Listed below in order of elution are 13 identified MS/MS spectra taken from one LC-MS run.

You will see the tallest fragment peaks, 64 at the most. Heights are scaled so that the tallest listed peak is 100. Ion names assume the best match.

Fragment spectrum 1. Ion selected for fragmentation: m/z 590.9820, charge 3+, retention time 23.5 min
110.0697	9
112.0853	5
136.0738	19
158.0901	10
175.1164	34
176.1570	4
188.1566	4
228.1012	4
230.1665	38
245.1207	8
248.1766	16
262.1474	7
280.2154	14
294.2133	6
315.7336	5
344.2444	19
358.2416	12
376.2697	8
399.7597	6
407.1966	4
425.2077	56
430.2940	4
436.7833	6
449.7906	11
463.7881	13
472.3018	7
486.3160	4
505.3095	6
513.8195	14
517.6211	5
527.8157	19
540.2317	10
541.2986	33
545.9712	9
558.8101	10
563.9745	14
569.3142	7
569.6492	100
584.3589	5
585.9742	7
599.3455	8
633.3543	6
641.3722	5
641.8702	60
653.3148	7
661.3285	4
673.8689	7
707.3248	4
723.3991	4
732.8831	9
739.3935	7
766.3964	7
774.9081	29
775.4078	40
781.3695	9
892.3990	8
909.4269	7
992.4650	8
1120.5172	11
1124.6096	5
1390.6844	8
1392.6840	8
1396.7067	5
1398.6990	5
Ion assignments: y1 +R = 175.1164; y2 +S = 262.1474; y3 +Y = 425.2077; y4 +D = 540.2317; y5 +I = 653.3148; y6 +Q = 781.3695; y7 +Q = 909.4269; b1(2+) +[TMT6plex]-K[TMT6plex] = 294.2133; b2(2+) +Q = 358.2416; b7(2+) = 673.8689; y1-17 = 158.0901; y2-17 = 245.1207; y3-18 = 407.1966; y7-17 = 892.3990; y8-64 = 992.4650; y9-64 = 1120.5172; precursor-64(3+) = 569.6492; imm(R-17) = 112.0853; imm(Y) = 136.0738; whole tag = 230.1665
Peptide: [TMT6plex]-K[TMT6plex]QM[Oxidation]QQIDYSR (99%)

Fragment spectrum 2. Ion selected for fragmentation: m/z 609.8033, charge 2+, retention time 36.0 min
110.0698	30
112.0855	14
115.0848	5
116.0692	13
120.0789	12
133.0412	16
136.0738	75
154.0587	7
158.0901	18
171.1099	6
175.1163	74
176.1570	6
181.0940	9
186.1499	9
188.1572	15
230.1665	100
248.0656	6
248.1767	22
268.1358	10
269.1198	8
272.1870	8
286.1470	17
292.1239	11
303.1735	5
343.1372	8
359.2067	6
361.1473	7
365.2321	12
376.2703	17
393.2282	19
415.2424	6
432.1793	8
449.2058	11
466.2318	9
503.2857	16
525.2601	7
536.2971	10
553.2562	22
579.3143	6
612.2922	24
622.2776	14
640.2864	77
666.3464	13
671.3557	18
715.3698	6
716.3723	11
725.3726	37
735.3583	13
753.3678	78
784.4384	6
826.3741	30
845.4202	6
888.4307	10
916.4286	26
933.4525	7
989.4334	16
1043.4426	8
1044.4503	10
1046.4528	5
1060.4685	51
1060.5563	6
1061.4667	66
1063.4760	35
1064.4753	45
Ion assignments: y1 +R = 175.1163; y2 +Q = 303.1735; y3 +Y = 466.2318; y4 +L = 579.3143; y5 +S = 666.3464; y6 +C[Carbamidomethyl] = 826.3741; b1 +[TMT6plex]-Y = 393.2282; b2 +C[Carbamidomethyl] = 553.2562; b3 +S = 640.2864; b4 +L = 753.3678; b5 +Y = 916.4286; y1-17 = 158.0901; y2-17 = 286.1470; y3-17 = 449.2058; b3-18 = 622.2776; b4-18 = 735.3583; a1 = 365.2321; a2 = 525.2601; a3 = 612.2922; a4 = 725.3726; a5 = 888.4307; internal C[Carbamidomethyl]S = 248.0656; internal YQ = 292.1239; internal C[Carbamidomethyl]SL-18 = 343.1372; internal C[Carbamidomethyl]SL = 361.1473; imm(R-17) = 112.0855; imm(C(cam)) = 133.0412; imm(Y) = 136.0738; whole tag = 230.1665
Peptide: [TMT6plex]-YC[Carbamidomethyl]SLYQR (99%)

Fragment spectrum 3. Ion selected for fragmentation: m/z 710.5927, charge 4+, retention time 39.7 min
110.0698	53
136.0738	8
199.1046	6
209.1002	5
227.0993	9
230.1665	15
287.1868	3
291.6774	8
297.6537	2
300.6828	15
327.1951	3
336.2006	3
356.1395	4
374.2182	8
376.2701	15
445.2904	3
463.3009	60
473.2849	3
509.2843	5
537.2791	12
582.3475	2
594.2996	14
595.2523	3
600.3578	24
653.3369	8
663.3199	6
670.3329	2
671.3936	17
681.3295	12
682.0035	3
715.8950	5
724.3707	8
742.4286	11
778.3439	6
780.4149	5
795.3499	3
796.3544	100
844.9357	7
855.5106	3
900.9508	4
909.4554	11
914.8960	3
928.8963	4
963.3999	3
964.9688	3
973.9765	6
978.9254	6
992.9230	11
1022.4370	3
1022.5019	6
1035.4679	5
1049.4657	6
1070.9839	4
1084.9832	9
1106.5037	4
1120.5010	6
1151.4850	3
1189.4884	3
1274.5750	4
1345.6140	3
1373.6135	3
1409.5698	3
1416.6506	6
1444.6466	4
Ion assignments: y1 +K[TMT6plex] = 376.2701; y2 +S = 463.3009; y3 +H = 600.3578; y3(2+) = 300.6828; y4 +A = 671.3936; y4(2+) = 336.2006; y5 +A = 742.4286; y6 +L = 855.5106; y10(2+) = 715.8950; y11(2+) +E = 780.4149; y12(2+) +E = 844.9357; y13(2+) +E = 909.4554; y14(2+) +E = 973.9765; y15(2+) +P = 1022.5019; y15(3+) = 682.0035; b1 +[TMT6plex]-G = 287.1868; b2 +S = 374.2182; b3 +Y = 537.2791; b4 +G = 594.2996; b5 +S = 681.3295; b6 +D = 796.3544; b8 +PE = 1022.4370; b9 +E = 1151.4850; b11 +EE = 1409.5698; b14(2+) +YRQ = 928.8963; b15(2+) +Q = 992.9230; b16(2+) +L = 1049.4657; b17(2+) +A = 1084.9832; b18(2+) +A = 1120.5010; y2-18 = 445.2904; y3-18 = 582.3475; y3-18(2+) = 291.6774; y4-18(2+) = 327.1951; y13-17(2+) = 900.9508; y14-18(2+) = 964.9688; b5-18 = 663.3199; b6-18 = 778.3439; a3 = 509.2843; a5 = 653.3369; internal PE-28 = 199.1046; internal AH = 209.1002; internal PE = 227.0993; internal PEE = 356.1395; imm(H) = 110.0698; imm(Y) = 136.0738; whole tag = 230.1665
Peptide: [TMT6plex]-GSYGSDPEEEEYRQQLAAHSK[TMT6plex] (99%)

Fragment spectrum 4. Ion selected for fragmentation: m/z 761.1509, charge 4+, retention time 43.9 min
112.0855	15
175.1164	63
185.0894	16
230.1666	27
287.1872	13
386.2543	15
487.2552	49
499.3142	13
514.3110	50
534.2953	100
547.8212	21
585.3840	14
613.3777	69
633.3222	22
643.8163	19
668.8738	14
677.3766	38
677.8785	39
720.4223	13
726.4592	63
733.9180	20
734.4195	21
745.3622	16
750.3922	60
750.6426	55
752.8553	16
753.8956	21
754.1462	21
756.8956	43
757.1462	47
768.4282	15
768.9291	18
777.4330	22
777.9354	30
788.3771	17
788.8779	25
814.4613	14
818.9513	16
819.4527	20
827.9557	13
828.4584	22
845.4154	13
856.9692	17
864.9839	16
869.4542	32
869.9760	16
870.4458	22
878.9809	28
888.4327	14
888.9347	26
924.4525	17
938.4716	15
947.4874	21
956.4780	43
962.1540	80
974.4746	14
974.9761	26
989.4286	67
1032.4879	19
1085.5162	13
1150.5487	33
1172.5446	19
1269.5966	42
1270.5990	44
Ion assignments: y1 +R = 175.1164; y6 = 633.3222; y9(2+) +SPR = 487.2552; y12(2+) +PSE = 643.8163; y15(2+) +STT = 788.3771; y17(2+) +SL = 888.4327; y19(2+) +TA = 974.4746; b1 +[TMT6plex]-G = 287.1872; b2 +V = 386.2543; b3 +Q = 514.3110; b4 +V = 613.3777; b5 +L = 726.4592; b8(2+) +PRD = 547.8212; b11(2+) +TAS = 677.3766; b12(2+) +L = 733.9180; b13(2+) +S = 777.4330; b14(2+) +T = 827.9557; y9-17 = 956.4780; y10-17 = 1085.5162; y11-17 = 1172.5446; y12-17 = 1269.5966; b13-18(2+) = 768.4282; b14-18(2+) = 818.9513; a4 = 585.3840; precursor-17(4+) = 756.8956; internal PS = 185.0894; imm(R-17) = 112.0855; whole tag = 230.1666; b11(2+)+i = 677.8785; b12(2+)+i = 734.4195; precursor-17(4+)+i = 757.1462; b13-18(2+)+i = 768.9291; b13(2+)+i = 777.9354; y15(2+)+i = 788.8779; b14-18(2+)+i = 819.4527; b14(2+)+i = 828.4584; y17(2+)+i = 888.9347; y19(2+)+i = 974.9761; y12-17+i = 1270.5990
Peptide: [TMT6plex]-GVQVLPRDTASLSTTPSESPRAQATSR (99%)

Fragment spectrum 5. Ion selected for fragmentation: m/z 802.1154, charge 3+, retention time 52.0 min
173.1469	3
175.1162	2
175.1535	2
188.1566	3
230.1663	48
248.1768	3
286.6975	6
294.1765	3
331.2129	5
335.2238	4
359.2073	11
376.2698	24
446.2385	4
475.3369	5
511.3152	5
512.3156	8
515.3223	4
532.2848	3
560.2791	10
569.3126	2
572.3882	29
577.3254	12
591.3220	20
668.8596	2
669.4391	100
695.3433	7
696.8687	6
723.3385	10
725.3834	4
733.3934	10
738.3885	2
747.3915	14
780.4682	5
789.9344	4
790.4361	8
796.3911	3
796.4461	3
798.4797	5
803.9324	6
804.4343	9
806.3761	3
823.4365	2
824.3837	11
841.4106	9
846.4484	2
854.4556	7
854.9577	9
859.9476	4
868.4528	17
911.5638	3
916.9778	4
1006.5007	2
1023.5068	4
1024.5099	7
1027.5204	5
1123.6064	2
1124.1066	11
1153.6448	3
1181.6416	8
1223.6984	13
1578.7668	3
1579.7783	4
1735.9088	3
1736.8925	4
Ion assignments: y1 +K[TMT6plex] = 376.2698; y2 +V = 475.3369; y3 +P = 572.3882; y3(2+) = 286.6975; y4 +P = 669.4391; y4(2+) = 335.2238; y5 +E = 798.4797; y6 +L = 911.5638; y10 = 1223.6984; b1 +[TMT6plex]-E = 359.2073; b2 +S = 446.2385; b3 +N = 560.2791; b4 +Y = 723.3385; b5 +T = 824.3837; b6 +K[TMT6plex] = 1181.6416; b6(2+) = 591.3220; b9(2+) +PGG = 696.8687; b10(2+) +T = 747.3915; b11(2+) +L = 803.9324; b12 +E = 1735.9088; b12(2+) = 868.4528; b13(2+) +P = 916.9778; y5-18 = 780.4682; b5-18 = 806.3761; b10-18(2+) = 738.3885; b12-17(2+) = 859.9476; a1 = 331.2129; a3 = 532.2848; a4 = 695.3433; a5 = 796.3911; a6 = 1153.6448; precursor-17(3+) = 796.4461; internal PPV = 294.1765; whole tag = 230.1663; b11(2+)+i = 804.4343
Peptide: [TMT6plex]-ESNYTK[TMT6plex]PGGTLEPPVK[TMT6plex] (99%)

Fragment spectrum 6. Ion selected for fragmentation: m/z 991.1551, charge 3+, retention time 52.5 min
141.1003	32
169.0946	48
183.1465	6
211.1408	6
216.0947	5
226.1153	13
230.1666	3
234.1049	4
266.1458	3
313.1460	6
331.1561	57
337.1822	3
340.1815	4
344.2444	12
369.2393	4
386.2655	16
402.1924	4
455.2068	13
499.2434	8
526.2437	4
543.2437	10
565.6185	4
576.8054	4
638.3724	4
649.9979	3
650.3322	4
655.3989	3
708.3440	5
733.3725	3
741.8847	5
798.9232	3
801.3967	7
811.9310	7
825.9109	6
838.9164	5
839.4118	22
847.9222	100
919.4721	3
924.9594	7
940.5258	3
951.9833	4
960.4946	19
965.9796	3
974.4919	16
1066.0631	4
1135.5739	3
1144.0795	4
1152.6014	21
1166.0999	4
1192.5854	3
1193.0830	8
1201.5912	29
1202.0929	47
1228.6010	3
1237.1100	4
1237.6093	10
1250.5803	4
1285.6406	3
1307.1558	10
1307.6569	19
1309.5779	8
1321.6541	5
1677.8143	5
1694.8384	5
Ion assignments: y3 +AGS = 234.1049; y4 +P = 331.1561; y5 +A = 402.1924; y6 +P = 499.2434; b1 +[TMT6plex]-R = 386.2655; b4 +PTA = 655.3989; b7 +PST = 940.5258; b9 +PD = 1152.6014; b9(2+) = 576.8054; b12(2+) +SSR = 741.8847; b14 +PD = 1694.8384; b14(2+) = 847.9222; b16(2+) +PG = 924.9594; b17(2+) +V = 974.4919; b20(2+) +PLE = 1144.0795; b21(2+) +D = 1201.5912; b22(2+) +A = 1237.1100; b23(2+) +P = 1285.6406; y3-18 = 216.0947; y4-18 = 313.1460; b4-17 = 638.3724; b9-17 = 1135.5739; b12-17(2+) = 733.3725; b14-17 = 1677.8143; b14-18(2+) = 838.9164; b14-17(2+) = 839.4118; b17-17(2+) = 965.9796; b21-18(2+) = 1192.5854; b21-17(2+) = 1193.0830; b22-17(2+) = 1228.6010; internal AP-28 = 141.1003; internal AP = 169.0946; internal PL-28 = 183.1465; internal PL = 211.1408; internal PAG = 226.1153; internal PAP = 266.1458; internal APAP = 337.1822; internal PLE = 340.1815; internal PLED = 455.2068; internal PLEDA = 526.2437; internal PDSSR = 543.2437; whole tag = 230.1666; b21(2+)+i = 1202.0929; b22(2+)+i = 1237.6093
Peptide: [TMT6plex]-RPTAPSTPDSSRPDPGVPLEDAPAPAGS (99%)

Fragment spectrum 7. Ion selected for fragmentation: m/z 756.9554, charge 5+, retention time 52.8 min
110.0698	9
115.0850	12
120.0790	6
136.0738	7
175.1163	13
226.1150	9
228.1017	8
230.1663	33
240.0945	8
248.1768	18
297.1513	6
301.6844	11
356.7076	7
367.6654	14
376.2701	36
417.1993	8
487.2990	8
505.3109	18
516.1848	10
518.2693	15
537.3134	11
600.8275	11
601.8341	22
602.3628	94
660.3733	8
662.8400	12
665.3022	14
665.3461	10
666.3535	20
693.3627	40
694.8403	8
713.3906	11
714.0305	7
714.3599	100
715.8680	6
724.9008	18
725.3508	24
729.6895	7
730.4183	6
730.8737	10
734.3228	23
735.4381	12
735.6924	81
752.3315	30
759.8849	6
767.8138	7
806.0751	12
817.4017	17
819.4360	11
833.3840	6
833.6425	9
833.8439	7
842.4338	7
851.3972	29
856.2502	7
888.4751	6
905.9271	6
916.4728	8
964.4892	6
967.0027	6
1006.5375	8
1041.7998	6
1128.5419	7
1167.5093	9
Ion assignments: y1 +K[TMT6plex] = 376.2701; y2 +E = 505.3109; y3 +P = 602.3628; y3(2+) = 301.6844; y4 +Q = 730.4183; b4 = 518.2693; b5 +M[Oxidation] = 665.3022; b6 +S = 752.3315; b7 +V = 851.3972; b8 +I = 964.4892; b16(2+) = 905.9271; y2-18 = 487.2990; y4-17 = 713.3906; y4-18(2+) = 356.7076; b6-18 = 734.3228; b7-18 = 833.3840; internal PSSED = 516.1848; whole tag = 230.1663
Peptide: [TMT6plex]-SGSGM[Oxidation]SVISSSSVDQRLPEEPSSEDEQQPEK[TMT6plex] (90%)

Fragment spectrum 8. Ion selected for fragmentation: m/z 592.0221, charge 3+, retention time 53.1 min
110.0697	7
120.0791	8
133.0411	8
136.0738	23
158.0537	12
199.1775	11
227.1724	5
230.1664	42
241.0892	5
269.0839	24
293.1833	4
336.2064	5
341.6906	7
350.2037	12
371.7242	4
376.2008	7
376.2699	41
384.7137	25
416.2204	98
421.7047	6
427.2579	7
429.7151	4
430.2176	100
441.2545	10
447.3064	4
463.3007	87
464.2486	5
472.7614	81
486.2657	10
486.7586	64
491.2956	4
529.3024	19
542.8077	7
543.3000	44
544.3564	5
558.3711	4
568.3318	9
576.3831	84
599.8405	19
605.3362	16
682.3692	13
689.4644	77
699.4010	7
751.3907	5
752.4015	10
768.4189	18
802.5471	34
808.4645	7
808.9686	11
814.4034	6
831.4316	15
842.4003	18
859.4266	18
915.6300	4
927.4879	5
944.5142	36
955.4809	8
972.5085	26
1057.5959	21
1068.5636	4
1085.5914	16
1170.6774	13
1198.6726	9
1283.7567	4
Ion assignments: y1 +K[TMT6plex] = 376.2699; y2 +S = 463.3007; y3 +L = 576.3831; y4 +L = 689.4644; y5 +I = 802.5471; y6 +I = 915.6300; b3(2+) +[TMT6plex]-RAQ = 293.1833; b4 +N = 699.4010; b4(2+) = 350.2037; b5 +C[Carbamidomethyl] = 859.4266; b5(2+) = 430.2176; b6 +I = 972.5085; b6(2+) = 486.7586; b7 +I = 1085.5914; b7(2+) = 543.3000; b8 +L = 1198.6726; b8(2+) = 599.8405; y3-18 = 558.3711; b3-17 = 568.3318; b4-17 = 682.3692; b4-17(2+) = 341.6906; b5-17 = 842.4003; b5-17(2+) = 421.7047; b6-17 = 955.4809; b7-17 = 1068.5636; a5 = 831.4316; a6 = 944.5142; a7 = 1057.5959; a8 = 1170.6774; internal II-28 = 199.1775; internal II = 227.1724; imm(C(cam)) = 133.0411; whole tag = 230.1664
Peptide: [TMT6plex]-RAQNC[Carbamidomethyl]IILLSK[TMT6plex] (99%)

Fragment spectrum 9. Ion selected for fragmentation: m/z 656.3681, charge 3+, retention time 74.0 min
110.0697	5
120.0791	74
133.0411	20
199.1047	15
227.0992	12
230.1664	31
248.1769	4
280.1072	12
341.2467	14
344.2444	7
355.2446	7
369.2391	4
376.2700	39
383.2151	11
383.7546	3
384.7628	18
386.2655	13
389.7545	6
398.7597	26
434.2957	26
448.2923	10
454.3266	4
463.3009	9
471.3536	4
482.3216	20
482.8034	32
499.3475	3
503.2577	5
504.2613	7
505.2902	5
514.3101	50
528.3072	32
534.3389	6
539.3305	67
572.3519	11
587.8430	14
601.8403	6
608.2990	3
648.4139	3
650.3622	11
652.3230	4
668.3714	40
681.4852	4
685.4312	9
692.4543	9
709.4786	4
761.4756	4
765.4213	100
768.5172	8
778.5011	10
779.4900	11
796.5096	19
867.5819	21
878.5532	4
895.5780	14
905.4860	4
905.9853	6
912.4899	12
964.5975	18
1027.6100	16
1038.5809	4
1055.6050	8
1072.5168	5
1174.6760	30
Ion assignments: y1 +K[TMT6plex] = 376.2700; y2 +Y = 539.3305; y3 +E = 668.3714; y4 +P = 765.4213; y4(2+) = 383.2151; y5 +F = 912.4899; y6 +C[Carbamidomethyl] = 1072.5168; b1 +[TMT6plex]-R = 386.2655; b2 +I = 499.3475; b4 +PL = 709.4786; b4(2+) = 355.2446; b5 +S = 796.5096; b5(2+) = 398.7597; b6 +V = 895.5780; b6(2+) = 448.2923; b7 +C[Carbamidomethyl] = 1055.6050; b7(2+) = 528.3072; b8(2+) +F = 601.8403; b2-17 = 482.3216; b4-17 = 692.4543; b5-18 = 778.5011; b5-17 = 779.4900; b5-18(2+) = 389.7545; b6-17 = 878.5532; b7-17 = 1038.5809; a2 = 471.3536; a4 = 681.4852; a5 = 768.5172; a6 = 867.5819; a7 = 1027.6100; precursor-18(3+) = 650.3622; internal PE-28 = 199.1047; internal PE = 227.0992; imm(F) = 120.0791; imm(C(cam)) = 133.0411; whole tag = 230.1664
Peptide: [TMT6plex]-RIPLSVC[Carbamidomethyl]FPEYK[TMT6plex] (99%)

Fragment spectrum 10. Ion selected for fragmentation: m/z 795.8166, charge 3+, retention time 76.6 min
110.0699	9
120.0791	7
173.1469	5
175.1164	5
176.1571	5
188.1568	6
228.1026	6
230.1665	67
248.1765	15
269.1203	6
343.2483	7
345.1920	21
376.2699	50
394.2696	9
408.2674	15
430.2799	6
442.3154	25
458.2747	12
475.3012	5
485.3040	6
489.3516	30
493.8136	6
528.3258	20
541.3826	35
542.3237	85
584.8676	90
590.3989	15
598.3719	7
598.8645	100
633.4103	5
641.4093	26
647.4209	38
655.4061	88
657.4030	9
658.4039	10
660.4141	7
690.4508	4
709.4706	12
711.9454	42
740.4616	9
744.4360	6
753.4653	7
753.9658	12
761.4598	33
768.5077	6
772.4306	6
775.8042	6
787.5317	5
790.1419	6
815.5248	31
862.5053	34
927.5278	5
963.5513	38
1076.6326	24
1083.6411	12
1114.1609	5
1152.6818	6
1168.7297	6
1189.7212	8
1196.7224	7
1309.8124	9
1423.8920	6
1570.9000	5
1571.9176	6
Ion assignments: y1 +K[TMT6plex] = 376.2699; y2 +L = 489.3516; y3 +T = 590.3989; y4 +G = 647.4209; y5 +N = 761.4598; y6 +T = 862.5053; y7 +T = 963.5513; y8 +L = 1076.6326; y9 +L = 1189.7212; y13 = 1570.9000; b1 +[TMT6plex]-D = 345.1920; b2 +I = 458.2747; b3 +K[TMT6plex] = 815.5248; b3(2+) = 408.2674; b5(2+) +PG = 485.3040; b6 +N = 1083.6411; b6(2+) = 542.3237; b7 +L = 1196.7224; b7(2+) = 598.8645; b8 +L = 1309.8124; b8(2+) = 655.4061; b9(2+) +L = 711.9454; y5-17 = 744.4360; b10-18(2+) = 753.4653; a2 = 430.2799; a3 = 787.5317; a7 = 1168.7297; precursor-17(3+) = 790.1419; internal PGN = 269.1203; whole tag = 230.1665; b10-18(2+)+i = 753.9658
Peptide: [TMT6plex]-DIK[TMT6plex]PGNLLLTTNGTLK[TMT6plex] (99%)

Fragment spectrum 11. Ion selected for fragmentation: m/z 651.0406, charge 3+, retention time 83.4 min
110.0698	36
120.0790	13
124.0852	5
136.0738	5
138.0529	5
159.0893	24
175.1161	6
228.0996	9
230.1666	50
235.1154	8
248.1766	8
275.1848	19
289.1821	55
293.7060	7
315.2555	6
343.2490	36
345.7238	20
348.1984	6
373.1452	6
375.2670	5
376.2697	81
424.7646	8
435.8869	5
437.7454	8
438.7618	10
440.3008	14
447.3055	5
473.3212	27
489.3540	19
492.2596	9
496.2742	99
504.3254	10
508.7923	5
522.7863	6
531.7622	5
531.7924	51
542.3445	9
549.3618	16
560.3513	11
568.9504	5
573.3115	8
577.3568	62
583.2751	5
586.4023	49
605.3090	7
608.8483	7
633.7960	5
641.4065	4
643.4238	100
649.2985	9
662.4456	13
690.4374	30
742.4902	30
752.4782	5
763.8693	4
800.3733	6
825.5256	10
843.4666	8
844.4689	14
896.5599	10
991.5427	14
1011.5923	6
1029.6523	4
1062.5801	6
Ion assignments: y1 +K[TMT6plex] = 376.2697; y2 +L = 489.3540; y3 +P = 586.4023; y3(2+) = 293.7060; y4 +G = 643.4238; y5 +V = 742.4902; b1 +[TMT6plex]-L = 343.2490; b2 +P = 440.3008; b3 +H = 577.3568; b3(2+) = 289.1821; b4 +L = 690.4374; b4(2+) = 345.7238; b5(2+) +W = 438.7618; b6 +D = 991.5427; b6(2+) = 496.2742; b7 +A = 1062.5801; b7(2+) = 531.7924; b8(2+) +M[Oxidation] = 605.3090; y6-64 = 825.5256; y7-64 = 896.5599; y8-64 = 1011.5923; b7-18(2+) = 522.7863; a1 = 315.2555; a3 = 549.3618; a4 = 662.4456; internal PH = 235.1154; internal PHL = 348.1984; internal WDA = 373.1452; internal PHLWD = 649.2985; imm(H) = 110.0698; imm(W) = 159.0893; whole tag = 230.1666
Peptide: [TMT6plex]-LPHLWDAM[Oxidation]VGPLK[TMT6plex] (99%)

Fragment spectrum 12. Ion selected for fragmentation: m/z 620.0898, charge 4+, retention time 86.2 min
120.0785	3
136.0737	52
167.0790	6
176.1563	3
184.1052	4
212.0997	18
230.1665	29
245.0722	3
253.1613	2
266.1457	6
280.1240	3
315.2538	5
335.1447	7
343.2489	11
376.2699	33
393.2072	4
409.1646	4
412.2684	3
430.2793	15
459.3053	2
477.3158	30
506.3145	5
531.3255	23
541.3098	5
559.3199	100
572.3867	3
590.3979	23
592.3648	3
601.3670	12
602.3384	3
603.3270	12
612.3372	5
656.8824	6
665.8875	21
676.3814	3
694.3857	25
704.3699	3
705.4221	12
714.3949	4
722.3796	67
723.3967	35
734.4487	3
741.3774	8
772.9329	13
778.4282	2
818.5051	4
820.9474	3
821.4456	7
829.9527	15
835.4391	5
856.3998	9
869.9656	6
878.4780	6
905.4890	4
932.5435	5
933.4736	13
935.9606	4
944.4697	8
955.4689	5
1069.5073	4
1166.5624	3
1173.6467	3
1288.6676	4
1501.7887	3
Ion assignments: y1 +K[TMT6plex] = 376.2699; y2 +T = 477.3158; y3 +L = 590.3979; y4 +D = 705.4221; y5 +L = 818.5051; y6 +N = 932.5435; y8(2+) +LR = 601.3670; y9(2+) +E = 665.8875; y10(2+) +D = 723.3967; y11(2+) +V = 772.9329; y12(2+) +N = 829.9527; y13(2+) +P = 878.4780; b1 +[TMT6plex]-L = 343.2489; b2 +S = 430.2793; b3 +E = 559.3199; b4 +Y = 722.3796; b6 +PN = 933.4736; b14(2+) = 944.4697; y2-18 = 459.3053; y3-18 = 572.3867; y8-18(2+) = 592.3648; y9-18(2+) = 656.8824; y10-18(2+) = 714.3949; y12-18(2+) = 820.9474; y12-17(2+) = 821.4456; y13-17(2+) = 869.9656; b2-18 = 412.2684; b3-18 = 541.3098; b4-18 = 704.3699; b14-17(2+) = 935.9606; a1 = 315.2538; a3 = 531.3255; a4 = 694.3857; internal PN-28 = 184.1052; internal PN = 212.0997; internal DE = 245.0722; imm(Y) = 136.0737; whole tag = 230.1665
Peptide: [TMT6plex]-LSEYPNVDELRNLDLTK[TMT6plex] (99%)

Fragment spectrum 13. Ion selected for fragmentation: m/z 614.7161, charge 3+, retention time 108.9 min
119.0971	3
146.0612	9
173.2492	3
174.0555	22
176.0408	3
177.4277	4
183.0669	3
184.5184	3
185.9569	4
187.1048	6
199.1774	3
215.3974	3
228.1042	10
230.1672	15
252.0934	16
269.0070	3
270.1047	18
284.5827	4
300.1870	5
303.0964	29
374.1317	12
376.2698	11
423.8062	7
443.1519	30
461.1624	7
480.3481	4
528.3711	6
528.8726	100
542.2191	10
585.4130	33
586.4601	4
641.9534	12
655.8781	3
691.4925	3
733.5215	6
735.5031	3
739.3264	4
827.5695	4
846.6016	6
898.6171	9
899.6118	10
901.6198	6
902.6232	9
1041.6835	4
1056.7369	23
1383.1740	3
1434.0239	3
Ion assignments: y1 +K[TMT6plex] = 376.2698; y2 +K[TMT6plex] = 733.5215; y3 +L = 846.6016; y3(2+) = 423.8062; y4(2+) +I = 480.3481; y5 +P = 1056.7369; y5(2+) = 528.8726; y6(2+) +L = 585.4130; y7(2+) +I = 641.9534; y8(2+) +V = 691.4925; b1 +[Acetyl]-M = 174.0555; b2 +E = 303.0964; b3 +A = 374.1317; b4 +S = 461.1624; b4-18 = 443.1519; b5-18 = 542.2191; a1 = 146.0612; internal SV = 187.1048; internal SVI = 300.1870; whole tag = 230.1672
Peptide: [Acetyl]-MEASVILPILK[TMT6plex]K[TMT6plex] (99%)

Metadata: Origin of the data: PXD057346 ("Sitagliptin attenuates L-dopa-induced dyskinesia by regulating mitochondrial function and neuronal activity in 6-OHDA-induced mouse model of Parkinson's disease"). Taxonomy: Mus musculus. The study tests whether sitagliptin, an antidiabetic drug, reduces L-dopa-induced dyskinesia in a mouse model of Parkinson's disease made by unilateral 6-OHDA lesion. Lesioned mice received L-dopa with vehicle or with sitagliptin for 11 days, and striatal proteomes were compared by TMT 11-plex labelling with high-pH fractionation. Sample details: run type: fraction series; material: striatum; mixed conditions: vehicle + L-dopa and sitagliptin + L-dopa; fraction: fraction 01. Proteins were proteolysed with trypsin. Instrument and fragmentation method: Orbitrap Exploris 240, HCD.